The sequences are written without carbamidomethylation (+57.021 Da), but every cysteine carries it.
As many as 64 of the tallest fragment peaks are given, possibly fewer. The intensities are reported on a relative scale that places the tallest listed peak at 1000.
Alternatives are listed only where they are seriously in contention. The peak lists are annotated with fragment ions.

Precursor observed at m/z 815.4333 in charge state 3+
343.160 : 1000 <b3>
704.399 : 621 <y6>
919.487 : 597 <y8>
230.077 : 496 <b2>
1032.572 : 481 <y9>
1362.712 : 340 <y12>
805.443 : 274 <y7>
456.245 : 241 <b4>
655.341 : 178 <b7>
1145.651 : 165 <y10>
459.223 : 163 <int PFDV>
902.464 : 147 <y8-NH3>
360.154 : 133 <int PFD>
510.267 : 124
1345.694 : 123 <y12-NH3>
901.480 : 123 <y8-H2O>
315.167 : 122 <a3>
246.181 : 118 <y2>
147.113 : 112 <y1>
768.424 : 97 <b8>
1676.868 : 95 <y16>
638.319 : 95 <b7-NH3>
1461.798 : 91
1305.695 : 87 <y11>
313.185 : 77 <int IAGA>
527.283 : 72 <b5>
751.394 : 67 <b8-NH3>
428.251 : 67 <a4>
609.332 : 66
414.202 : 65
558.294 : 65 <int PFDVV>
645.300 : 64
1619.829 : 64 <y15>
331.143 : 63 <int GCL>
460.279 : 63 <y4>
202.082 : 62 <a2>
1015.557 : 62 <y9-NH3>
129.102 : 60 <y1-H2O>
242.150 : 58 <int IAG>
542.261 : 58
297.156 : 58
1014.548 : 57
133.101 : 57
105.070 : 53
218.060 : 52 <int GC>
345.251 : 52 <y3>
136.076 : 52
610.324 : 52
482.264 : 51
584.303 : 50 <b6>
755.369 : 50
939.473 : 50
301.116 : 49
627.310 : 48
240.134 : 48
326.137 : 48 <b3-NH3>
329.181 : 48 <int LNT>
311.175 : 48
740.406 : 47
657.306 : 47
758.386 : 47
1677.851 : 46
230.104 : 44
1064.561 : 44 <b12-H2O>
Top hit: NDLIAGAIGGTVGCLLNTPFDVVK [firm]
Elemental formula: C108H178N28O34S
Intensity explained: 83%
Organism: Saccharomyces cerevisiae
Observed mass: 2443.278 Da

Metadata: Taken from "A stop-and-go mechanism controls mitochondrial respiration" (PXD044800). Material from Saccharomyces cerevisiae was analysed. The study asks how assembly of respiratory complex IV and ATP synthase (complex V) is coordinated in yeast mitochondria, identifying the protein Mra1 as a brake on complex IV assembly. Mitochondria from wild-type and knockout yeast were analysed by complexome profiling (blue-native gel slices) and by differential label-free proteomics of triplicate mitochondrial preparations. Enzyme used for proteolysis: trypsin. Mass spectrometer used: Orbitrap Exploris 480.